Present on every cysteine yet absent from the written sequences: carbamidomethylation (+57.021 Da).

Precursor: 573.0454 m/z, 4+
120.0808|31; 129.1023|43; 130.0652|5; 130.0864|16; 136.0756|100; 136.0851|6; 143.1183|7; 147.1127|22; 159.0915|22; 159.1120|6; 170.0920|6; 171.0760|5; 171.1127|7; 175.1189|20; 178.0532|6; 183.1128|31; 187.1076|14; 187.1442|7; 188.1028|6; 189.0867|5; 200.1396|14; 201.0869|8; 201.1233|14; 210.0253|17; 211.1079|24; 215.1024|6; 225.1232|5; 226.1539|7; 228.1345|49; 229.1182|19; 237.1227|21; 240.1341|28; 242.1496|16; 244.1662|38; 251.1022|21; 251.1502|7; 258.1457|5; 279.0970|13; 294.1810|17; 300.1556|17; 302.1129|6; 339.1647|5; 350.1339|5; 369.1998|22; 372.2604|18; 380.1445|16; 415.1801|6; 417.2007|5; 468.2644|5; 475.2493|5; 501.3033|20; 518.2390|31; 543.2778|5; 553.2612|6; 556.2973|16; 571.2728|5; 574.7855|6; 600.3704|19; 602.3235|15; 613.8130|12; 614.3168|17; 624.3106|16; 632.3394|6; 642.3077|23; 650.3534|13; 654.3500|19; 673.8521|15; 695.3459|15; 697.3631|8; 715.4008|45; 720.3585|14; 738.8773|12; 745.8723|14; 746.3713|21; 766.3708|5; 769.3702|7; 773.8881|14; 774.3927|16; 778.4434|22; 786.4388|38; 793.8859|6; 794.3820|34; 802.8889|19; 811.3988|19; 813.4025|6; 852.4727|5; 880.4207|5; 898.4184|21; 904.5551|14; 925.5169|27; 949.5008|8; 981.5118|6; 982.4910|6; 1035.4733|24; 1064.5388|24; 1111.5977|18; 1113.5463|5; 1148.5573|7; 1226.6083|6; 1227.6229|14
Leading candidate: LNMMAHLLSTIDYADVEKPK
ID confidence: 99%
Formula: C101H165N25O31S2
Calculated monoisotopic mass: 2288.1545 Da
Precursor mass error: -0.9 ppm
Matched intensity: 35%
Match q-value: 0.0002
From protein: GDP-polyphosphate phosphotransferase (ppk2, O05877)
Organism: Mycobacterium tuberculosis
Neutral mass: 2288.152 Da
Peak identities:
* 147.11 = y1
* 244.17 = y2
* 372.26 = y3
* 501.30 = y4
* 600.37 = y5
* 715.40 = y6
* 786.44 = y7
* 949.50 = y8
* 475.25 = y8^2
* 1064.54 = y9
* 228.13 = b2
* 811.40 = b7
* 129.10 = y1-H2O
* 130.09 = y1-NH3
* 226.15 = y2-H2O
* 242.15 = y4-H2O^2
* 211.11 = b2-NH3
* 200.14 = a2
* 350.13 = DYA internal
* 415.18 = ADVE internal
* 417.20 = STID internal
* 136.08 = imm(Y)

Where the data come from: Species of origin: Mycobacterium tuberculosis TBR27. enzyme=trypsin. Instrument | Q Exactive.